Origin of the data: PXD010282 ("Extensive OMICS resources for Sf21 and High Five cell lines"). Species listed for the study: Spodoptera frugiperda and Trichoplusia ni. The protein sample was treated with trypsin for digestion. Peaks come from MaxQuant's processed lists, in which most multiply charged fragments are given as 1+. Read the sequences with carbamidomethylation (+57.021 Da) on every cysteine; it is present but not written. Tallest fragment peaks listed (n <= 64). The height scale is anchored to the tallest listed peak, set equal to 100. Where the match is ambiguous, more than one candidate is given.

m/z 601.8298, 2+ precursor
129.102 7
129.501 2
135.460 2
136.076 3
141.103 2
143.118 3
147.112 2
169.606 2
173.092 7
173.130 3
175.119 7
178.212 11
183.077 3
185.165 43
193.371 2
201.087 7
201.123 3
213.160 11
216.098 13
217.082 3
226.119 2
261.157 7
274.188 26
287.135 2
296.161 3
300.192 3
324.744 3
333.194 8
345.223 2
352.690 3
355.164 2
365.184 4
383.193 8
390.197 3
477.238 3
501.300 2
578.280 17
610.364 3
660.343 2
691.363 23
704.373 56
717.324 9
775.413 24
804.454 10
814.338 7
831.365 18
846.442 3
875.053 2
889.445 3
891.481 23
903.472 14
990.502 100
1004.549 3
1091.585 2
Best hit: LVSGAAPAFDVR, almost certain
PTMs: none; Precursor error: -0.4 ppm; Bonds covered: 7 of 11; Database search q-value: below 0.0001
Fragment annotation: y_1+ at 175.119 | y_2+ at 274.188 | y_6+ at 704.373 | y_6++ at 352.690 | y_7+ at 775.413 | y_8+ at 846.442 | y_9+ at 903.472 | y_10+ at 990.502 | b_2+ at 213.160 | b_3+ at 300.192 | a_2+ at 185.165 | int(SGA) at 216.098 | int(SGAA) at 287.135